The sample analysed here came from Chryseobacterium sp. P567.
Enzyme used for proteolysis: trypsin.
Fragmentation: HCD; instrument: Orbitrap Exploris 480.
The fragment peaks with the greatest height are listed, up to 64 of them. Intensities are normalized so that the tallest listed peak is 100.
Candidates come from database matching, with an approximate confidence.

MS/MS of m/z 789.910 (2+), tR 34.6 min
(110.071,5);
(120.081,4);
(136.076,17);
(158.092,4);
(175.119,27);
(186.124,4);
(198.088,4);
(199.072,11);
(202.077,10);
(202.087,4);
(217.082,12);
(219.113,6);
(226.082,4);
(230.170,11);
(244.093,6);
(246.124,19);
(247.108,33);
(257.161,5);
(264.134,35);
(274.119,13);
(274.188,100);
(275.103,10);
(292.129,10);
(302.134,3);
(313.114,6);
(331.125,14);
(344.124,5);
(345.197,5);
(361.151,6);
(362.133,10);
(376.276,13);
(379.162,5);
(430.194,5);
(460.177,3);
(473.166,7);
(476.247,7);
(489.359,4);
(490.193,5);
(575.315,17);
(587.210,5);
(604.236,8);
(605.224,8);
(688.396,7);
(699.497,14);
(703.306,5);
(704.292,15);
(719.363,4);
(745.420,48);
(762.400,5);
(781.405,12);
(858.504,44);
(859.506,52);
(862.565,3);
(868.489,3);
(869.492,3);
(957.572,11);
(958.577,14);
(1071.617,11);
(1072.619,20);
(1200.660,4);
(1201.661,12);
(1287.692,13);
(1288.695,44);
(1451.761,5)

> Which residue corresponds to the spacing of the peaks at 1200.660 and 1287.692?
The spacing comes out at 87.032. That corresponds to serine (S), residue mass 87.032.

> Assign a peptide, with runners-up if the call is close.
  QYSENVLGIVSDVR - 0.99

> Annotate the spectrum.
175.119 = y1 +R, 274.188 = y2 +V, 476.247 = y4 +SD, 575.315 = y5 +V, 688.396 = y6 +I, 745.420 = y7 +G, 858.504 = y8 +L, 957.572 = y9 +V, 1071.617 = y10 +N, 1200.660 = y11 +E, 1287.692 = y12 +S, 292.129 = b2 +QY, 379.162 = b3 +S, 158.092 = y1-NH3, 257.161 = y2-NH3, 274.119 = b2-H2O, 275.103 = b2-NH3, 361.151 = b3-H2O, 362.133 = b3-NH3, 490.193 = b4-H2O, 604.236 = b5-H2O, 605.224 = b5-NH3, 703.306 = b6-H2O, 704.292 = b6-NH3, 264.134 = a2, 199.072 = int SE-H2O, 217.082 = int SE, 226.082 = int EN-H2O, 244.093 = int EN, 302.134 = int VSD, 313.114 = int SEN-H2O, 331.125 = int SEN, 430.194 = int SENV, 136.076 = Y immonium

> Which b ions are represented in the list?
b2 and b3.

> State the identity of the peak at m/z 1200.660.
The ion y11 accounts for m/z 1200.660: the last 11 residues (ENVLGIVSDVR), charge 1+.

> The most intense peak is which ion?
Peak at m/z 274.188, assigned y2: the last 2 residues (VR), charge 1+.

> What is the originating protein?
SDR family oxidoreductase (EG352_04250, A0AAD1DUP9, Chryseobacterium indologenes), residues 50 to 63; number of other genes with the same peptide: 1.